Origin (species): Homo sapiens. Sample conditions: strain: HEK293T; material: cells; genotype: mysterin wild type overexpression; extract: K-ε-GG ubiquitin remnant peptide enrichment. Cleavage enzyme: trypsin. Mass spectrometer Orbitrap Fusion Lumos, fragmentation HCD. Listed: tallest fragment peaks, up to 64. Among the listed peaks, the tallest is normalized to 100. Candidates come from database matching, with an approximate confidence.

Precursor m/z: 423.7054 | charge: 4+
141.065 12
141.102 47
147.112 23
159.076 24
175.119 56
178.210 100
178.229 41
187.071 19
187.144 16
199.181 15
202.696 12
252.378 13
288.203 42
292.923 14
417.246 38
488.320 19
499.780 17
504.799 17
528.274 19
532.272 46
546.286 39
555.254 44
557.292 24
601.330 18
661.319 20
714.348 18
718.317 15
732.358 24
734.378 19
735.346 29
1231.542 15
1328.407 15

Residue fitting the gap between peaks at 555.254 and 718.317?
A difference of 163.063 is observed; it matches tyrosine (Y), residue mass 163.063.

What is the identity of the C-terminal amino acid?
Arginine, i.e. R.

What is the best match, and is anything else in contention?
GERPDYK(+114.04)GEEELR
Confidence in the match: high, 99%

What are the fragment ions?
{"y1": 175.119, "b5": 555.254, "y2": 288.203, "y4": 546.286, "y3": 417.246, "y6": 732.358, "a2": 159.076, "y4-H2O": 528.274, "b2": 187.071, "y6-H2O": 714.348, "b6": 718.317}

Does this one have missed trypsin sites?
No, none.